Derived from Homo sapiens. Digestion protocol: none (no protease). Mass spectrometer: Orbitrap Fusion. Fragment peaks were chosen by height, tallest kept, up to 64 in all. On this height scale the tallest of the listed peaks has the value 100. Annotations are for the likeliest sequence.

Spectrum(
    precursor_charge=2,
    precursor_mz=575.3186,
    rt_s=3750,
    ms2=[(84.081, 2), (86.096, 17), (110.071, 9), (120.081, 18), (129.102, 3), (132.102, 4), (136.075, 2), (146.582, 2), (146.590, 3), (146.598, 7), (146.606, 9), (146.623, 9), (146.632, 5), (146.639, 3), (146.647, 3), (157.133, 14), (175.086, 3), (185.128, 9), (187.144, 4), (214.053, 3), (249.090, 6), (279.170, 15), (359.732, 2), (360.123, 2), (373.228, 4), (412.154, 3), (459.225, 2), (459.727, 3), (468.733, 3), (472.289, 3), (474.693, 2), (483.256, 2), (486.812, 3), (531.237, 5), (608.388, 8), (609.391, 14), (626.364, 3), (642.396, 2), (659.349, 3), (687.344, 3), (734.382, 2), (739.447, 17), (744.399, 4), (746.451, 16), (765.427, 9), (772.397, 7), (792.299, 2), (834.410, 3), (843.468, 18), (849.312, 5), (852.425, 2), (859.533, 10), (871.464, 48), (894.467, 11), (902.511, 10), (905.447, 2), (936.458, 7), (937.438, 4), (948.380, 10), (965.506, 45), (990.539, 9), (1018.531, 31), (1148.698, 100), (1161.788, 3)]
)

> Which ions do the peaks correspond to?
[(132.102, "y1+ +L"), (279.170, "y2+ +F"), (765.427, "y7+"), (894.467, "y8+ +E"), (965.506, "y9+ +A"), (483.256, "y9++"), (185.128, "b2+ +AL"), (772.397, "b8+"), (871.464, "b9+ +V"), (1018.531, "b10+ +F"), (157.133, "a2+"), (744.399, "a8+"), (843.468, "a9+"), (990.539, "a10+"), (86.096, "L/I immonium"), (120.081, "F immonium")]

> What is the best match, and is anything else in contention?
1. ALAESRGSVFL	secure
Probably co-isolated: TM(ox)YPGLPSRL (2+), giving b2+ 249.090, b3+ 412.154, y4+ 472.289, y6+ 642.396, y7+ 739.447, y8+ 902.511